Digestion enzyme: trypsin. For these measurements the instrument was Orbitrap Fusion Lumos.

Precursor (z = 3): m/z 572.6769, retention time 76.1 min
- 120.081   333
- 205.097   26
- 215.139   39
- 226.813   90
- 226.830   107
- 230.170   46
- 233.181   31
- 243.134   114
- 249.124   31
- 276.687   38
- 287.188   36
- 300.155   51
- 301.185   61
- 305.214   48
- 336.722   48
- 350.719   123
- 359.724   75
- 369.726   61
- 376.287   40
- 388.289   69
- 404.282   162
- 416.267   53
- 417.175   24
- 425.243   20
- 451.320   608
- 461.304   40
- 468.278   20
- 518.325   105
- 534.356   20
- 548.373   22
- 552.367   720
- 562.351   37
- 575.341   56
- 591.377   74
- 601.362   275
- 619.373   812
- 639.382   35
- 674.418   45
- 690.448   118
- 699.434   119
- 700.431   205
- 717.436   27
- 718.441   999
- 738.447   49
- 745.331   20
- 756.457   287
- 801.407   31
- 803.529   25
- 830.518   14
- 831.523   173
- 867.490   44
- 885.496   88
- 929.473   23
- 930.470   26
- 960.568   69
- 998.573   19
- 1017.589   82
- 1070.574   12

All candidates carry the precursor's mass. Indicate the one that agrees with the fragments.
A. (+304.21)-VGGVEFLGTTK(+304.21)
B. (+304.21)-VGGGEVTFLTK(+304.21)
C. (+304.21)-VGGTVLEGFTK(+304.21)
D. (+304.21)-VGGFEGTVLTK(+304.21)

Answer: C

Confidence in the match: 99%
Peak identities: 718.441 is b5 | 619.373 is b4 | 552.367 is y2 | 451.320 is y1 | 120.081 is immonium F | 756.457 is y4 | 601.362 is b4-H2O | 700.431 is b5-H2O | 831.523 is b6 | 404.282 is b1 | 699.434 is y3 | 690.448 is a5 | 243.134 is int LE | 518.325 is b3 | 885.496 is y5 | 1017.589 is b8 | 591.377 is a4 | 960.568 is b7 | 369.726 is y4-H2O^2 | 300.155 is int LEG | 738.447 is y4-H2O | 305.214 is whole tag | 867.490 is y5-H2O | 461.304 is b2 | 376.287 is a1 | 215.139 is int LE-CO | 276.687 is y2^2 | 249.124 is int FT | 205.097 is int GF | 803.529 is a6 | 534.356 is y2-H2O